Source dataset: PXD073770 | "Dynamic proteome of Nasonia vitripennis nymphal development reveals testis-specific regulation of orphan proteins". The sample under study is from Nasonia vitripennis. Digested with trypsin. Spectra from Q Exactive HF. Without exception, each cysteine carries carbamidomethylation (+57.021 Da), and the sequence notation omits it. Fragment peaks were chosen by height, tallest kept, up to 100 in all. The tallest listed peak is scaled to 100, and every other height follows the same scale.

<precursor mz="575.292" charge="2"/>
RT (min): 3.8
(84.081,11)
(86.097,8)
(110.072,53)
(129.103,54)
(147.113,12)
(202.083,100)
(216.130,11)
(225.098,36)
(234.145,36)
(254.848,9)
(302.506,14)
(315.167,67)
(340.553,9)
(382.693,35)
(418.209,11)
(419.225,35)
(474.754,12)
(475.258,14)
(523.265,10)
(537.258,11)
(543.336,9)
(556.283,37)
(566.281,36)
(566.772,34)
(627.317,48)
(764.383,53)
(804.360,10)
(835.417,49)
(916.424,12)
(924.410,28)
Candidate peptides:
* SNLAHAHGQSK	firm
Modifications: none | Formula: C47H76N18O16 | Calculated monoisotopic mass: 1148.5687 Da | Explained intensity: 84% | Cleavages seen: 8 of 10 | Residues the ladder does not order: S1-N2, G8-Q9
Peak annotations:
84.081	imm K-17
86.097	imm L/I
110.072	imm H
129.103	y1-18
147.113	y1
202.083	b2
216.130	y2-18
234.145	y2
315.167	b3
382.693	y7^2
418.209	y8^2
419.225	y4
474.754	y9^2
475.258	y9^2 M+1
523.265	b5
556.283	y5
566.281	parent-18^2
566.772	parent-17^2
627.317	y6
764.383	y7
835.417	y8